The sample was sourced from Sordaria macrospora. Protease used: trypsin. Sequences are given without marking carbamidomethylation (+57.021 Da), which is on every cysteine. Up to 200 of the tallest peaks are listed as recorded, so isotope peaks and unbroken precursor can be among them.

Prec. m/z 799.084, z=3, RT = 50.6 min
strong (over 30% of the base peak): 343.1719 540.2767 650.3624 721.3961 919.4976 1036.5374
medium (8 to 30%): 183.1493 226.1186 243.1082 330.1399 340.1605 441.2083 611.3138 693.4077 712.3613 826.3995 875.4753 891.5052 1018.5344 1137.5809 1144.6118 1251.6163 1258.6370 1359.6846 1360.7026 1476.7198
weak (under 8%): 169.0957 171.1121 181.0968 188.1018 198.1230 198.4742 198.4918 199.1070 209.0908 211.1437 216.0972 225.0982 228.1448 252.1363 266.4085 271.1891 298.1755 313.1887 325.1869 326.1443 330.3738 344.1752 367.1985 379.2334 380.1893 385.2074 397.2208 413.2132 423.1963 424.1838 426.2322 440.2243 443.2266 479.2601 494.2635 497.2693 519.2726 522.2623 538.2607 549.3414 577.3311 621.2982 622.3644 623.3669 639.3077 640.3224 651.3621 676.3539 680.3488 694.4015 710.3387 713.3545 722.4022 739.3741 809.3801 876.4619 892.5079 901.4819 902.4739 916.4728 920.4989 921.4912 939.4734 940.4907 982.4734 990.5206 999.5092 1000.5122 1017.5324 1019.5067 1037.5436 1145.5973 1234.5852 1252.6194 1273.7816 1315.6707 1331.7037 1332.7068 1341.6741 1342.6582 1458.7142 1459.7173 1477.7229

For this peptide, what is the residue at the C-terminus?
H, that is, histidine.

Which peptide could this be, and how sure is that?
* RADPPIAPTPQNTPLNTAPISSH (99%)

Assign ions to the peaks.
* 343.1719 = b3
* 721.3961 = b7
* 1036.5374 = y10
* 919.4976 = b9
* 540.2767 = y5
* 650.3624 = b6
* 826.3995 = y8
* 1476.7198 = y14
* 226.1186 = internal-PQ
* 891.5052 = a9
* 611.3138 = y6
* 330.1399 = y3
* 340.1605 = internal-PQN
* 1251.6163 = y12
* 712.3613 = y7
* 1018.5344 = y10-H2O
* 441.2083 = internal-TPQN
* 243.1082 = y2
* 183.1493 = internal-PI-CO
* 1144.6118 = b11
* 1258.6370 = b12
* 1359.6846 = b13
* 1137.5809 = y11
* 1019.5067 = y10-NH3
* 216.0972 = internal-NT
* 622.3644 = a6
* 497.2693 = internal-PLNTA
* 171.1121 = internal-PT-CO
* 577.3311 = internal-PPIAPT
* 939.4734 = y9
* 901.4819 = b9-H2O
* 423.1963 = b4-NH3
* 1458.7142 = y14-H2O
* 1331.7037 = a13
* 211.1437 = internal-PI
* 722.4022 = b7 M+1
* 921.4912 = y9-H2O
* 1459.7173 = y14-H2O M+1
* 199.1070 = internal-PT
* 225.0982 = y2-H2O
* 181.0968 = internal-PT-H2O
* 1252.6194 = y12 M+1
* 920.4989 = b9 M+1
* 1234.5852 = y12-NH3
* 999.5092 = b10-NH3
* 440.2243 = b4
* 1477.7229 = y14 M+1
* 198.1230 = internal-PQ-CO
* 1342.6582 = b13-NH3
* 426.2322 = internal-NTPL
* 809.3801 = y8-NH3
* 538.2607 = internal-PTPQN
* 1341.6741 = b13-H2O
* 325.1869 = internal-PLN
* 639.3077 = internal-PTPQNT
* 379.2334 = internal-PPIA
* 1037.5436 = y10 M+1
* 902.4739 = b9-NH3
* 680.3488 = b13++
* 1332.7068 = a13 M+1
* 298.1755 = internal-PIS
* 892.5079 = a9 M+1
* 385.2074 = internal-PISS
* 228.1448 = b2
* 651.3621 = b6 M+1
* 519.2726 = b5-H2O
* 522.2623 = y5-H2O
* 443.2266 = y4
* 367.1985 = internal-APTP
* 326.1443 = b3-NH3
* 188.1018 = internal-NT-CO
* 169.0957 = internal-AP
* 1000.5122 = b10-NH3 M+1
* 344.1752 = b3 M+1
* 623.3669 = a6 M+1

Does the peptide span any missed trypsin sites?
The missed-cleavage count is 1, with no cut after R1.

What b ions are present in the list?
b2, b3, b4, b6, b7, b9, b11, b12 and b13.

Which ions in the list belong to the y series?
y2, y3, y4, y5, y6, y7, y8, y9, y10, y11, y12 and y14.

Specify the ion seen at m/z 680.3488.
m/z: 680.3488 | Ion: b13++ | Description: the first 13 residues (RADPPIAPTPQNT), charge 2+